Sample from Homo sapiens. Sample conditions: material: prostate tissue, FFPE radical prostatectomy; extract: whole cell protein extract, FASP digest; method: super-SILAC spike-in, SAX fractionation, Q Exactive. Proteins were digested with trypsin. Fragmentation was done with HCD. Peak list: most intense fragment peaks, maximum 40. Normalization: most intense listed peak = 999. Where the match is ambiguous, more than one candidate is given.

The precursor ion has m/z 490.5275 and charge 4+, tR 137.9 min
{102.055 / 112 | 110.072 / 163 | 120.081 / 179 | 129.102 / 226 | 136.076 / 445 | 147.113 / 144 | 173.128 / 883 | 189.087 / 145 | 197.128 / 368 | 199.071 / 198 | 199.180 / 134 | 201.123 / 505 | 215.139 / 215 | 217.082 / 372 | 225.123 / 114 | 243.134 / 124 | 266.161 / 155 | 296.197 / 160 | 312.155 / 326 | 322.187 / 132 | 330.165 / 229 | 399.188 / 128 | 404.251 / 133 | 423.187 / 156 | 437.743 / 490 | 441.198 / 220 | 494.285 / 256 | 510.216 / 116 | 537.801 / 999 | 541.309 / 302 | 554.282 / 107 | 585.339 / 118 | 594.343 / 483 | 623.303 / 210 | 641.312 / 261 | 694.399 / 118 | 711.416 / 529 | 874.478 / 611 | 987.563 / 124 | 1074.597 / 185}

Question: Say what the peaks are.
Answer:
* 102.055 = a1
* 110.072 = Imm-H
* 129.102 = y1-H2O
* 136.076 = Imm-Y
* 147.113 = y1
* 173.128 = internal LS-CO
* 189.087 = internal SE-CO
* 199.071 = internal SE-H2O
* 201.123 = internal LS
* 215.139 = a2
* 217.082 = internal SE
* 225.123 = b2-H2O
* 243.134 = b2
* 266.161 = internal HK
* 312.155 = b3-H2O
* 330.165 = b3
* 404.251 = y3
* 437.743 = y7²⁺
* 441.198 = b4-H2O
* 494.285 = y8²⁺
* 537.801 = y9²⁺
* 541.309 = y4
* 554.282 = b5-H2O
* 585.339 = y10-H2O²⁺
* 594.343 = y10²⁺
* 641.312 = b6-H2O
* 694.399 = y12²⁺
* 711.416 = y6
* 874.478 = y7
* 987.563 = y8
* 1074.597 = y9

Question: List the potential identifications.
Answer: ELSELSLLSLYGIHKQ(deam)K
Chance of being right: 99%

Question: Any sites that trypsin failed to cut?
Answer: 1, C-terminal to K15.

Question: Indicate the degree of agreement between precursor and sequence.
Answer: The mass error is +4.3 ppm, as the calculated m/z is 490.5254.

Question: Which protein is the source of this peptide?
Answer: Prostatic acid phosphatase (ACP3, P15309), residues 237 to 253.